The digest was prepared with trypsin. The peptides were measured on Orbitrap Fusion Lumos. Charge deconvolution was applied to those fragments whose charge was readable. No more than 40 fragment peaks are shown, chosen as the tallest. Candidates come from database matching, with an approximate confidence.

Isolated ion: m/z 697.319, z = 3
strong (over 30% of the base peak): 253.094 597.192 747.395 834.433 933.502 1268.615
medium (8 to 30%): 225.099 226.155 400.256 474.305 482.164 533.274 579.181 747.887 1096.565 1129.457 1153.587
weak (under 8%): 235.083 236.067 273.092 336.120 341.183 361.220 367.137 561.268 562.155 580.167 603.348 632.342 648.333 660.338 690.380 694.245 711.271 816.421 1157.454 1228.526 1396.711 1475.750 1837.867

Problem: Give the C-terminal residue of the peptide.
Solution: Arginine (R).

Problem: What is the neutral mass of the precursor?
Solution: It is 2088.935 Da, since (m/z − 1.00728) × 3 gives that value.

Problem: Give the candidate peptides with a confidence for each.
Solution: DHNDDPKDGYVSGSEISVR
ID confidence: 99%

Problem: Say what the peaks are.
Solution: a2 225.099; int. PK 226.155; b2-H2O 235.083; b2 253.094; int. DGY 336.120; int. DPK 341.183; y3 361.220; b3 367.137; y4 474.305; b4 482.164; int. PKDGY 561.268; b5-H2O 579.181; b5-NH3 580.167; b5 597.192; y5 603.348; int. PKDGYV 660.338; y6 690.380; b6 694.245; y7 747.395; y8-H2O 816.421; y8 834.433; y9 933.502; y10 1096.565; a10 1129.457; y11 1153.587; b10 1157.454; y12 1268.615; y13 1396.711; y14-H2O 1475.750; y17 1837.867

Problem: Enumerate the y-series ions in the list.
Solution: y3, y4, y5, y6, y7, y8, y9, y10, y11, y12, y13 and y17.